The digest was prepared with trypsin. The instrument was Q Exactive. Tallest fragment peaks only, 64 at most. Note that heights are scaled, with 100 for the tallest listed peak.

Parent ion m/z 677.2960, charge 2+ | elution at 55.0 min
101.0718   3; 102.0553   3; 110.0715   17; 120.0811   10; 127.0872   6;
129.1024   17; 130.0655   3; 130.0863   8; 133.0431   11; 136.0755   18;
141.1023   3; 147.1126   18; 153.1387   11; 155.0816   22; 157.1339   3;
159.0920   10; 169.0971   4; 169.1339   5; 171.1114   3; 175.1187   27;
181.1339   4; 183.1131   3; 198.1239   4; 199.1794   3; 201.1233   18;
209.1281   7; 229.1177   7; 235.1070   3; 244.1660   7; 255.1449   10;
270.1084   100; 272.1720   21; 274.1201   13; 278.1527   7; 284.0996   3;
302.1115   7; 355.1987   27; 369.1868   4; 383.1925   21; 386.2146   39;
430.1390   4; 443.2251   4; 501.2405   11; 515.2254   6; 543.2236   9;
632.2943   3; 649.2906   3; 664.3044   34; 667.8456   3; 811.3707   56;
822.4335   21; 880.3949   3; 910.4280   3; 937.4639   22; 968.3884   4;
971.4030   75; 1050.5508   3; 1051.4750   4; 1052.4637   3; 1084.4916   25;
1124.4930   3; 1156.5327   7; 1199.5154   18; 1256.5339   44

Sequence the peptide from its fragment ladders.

Taking the precursor at m/z 677.2960 with its charge of 2+, we get a neutral mass of 1352.577 Da.

Stepping through the y ions from the C-terminus, beginning from water plus a proton (19.018):
y1 175.1187: +156.1009 = R
y2 272.1720: +97.0533 = P
y3 386.2146: +114.0426 = N
y4 501.2405: +115.0259 = D
y5 664.3044: +163.0639 = Y
y6 811.3707: +147.0663 = F
y7 971.4030: +160.0323 = C(+57.02)
y8 1084.4916: +113.0886 = L/I
y9 1199.5154: +115.0238 = D
y10 1256.5339: +57.0185 = G
Spacing between the final y ion and MH+: 97.05 = P

Series: b; read from: N-terminus; start: a proton (1.007):
b2 155.0816: +154.0743 = a gap, perhaps G + P
b3 270.1084: +115.0268 = D
b4 383.1925: +113.0841 = L/I
b5 543.2236: +160.0311 = C(+57.02)
b 968.3884: +425.1648 = an open gap
Whole peptide (MH+, less water) minus the last b ion: 367.19 = an open gap

The spectrum is assigned to PGDLC[Carbamidomethyl]FYDNPR, calculated mass 1352.582 Da. Telling L from I takes more than these masses.

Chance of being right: 0.99
Fragment annotation: 270.11 is b3 | 971.40 is y7 | 811.37 is y6 | 1256.53 is y10 | 386.21 is y3 | 664.30 is y5 | 355.20 is a4 | 175.12 is y1 | 1084.49 is y8 | 155.08 is b2 | 272.17 is y2 | 383.19 is b4 | 136.08 is imm(Y) | 1199.52 is y9 | 201.12 is int. DL-CO | 274.12 is int. LC[Carbamidomethyl] | 133.04 is imm(C(cam)) | 501.24 is y4 | 120.08 is imm(F) | 255.14 is y2-NH3 | 543.22 is b5 | 229.12 is int. DL | 127.09 is a2 | 515.23 is a5 | 369.19 is y3-NH3 | 968.39 is b8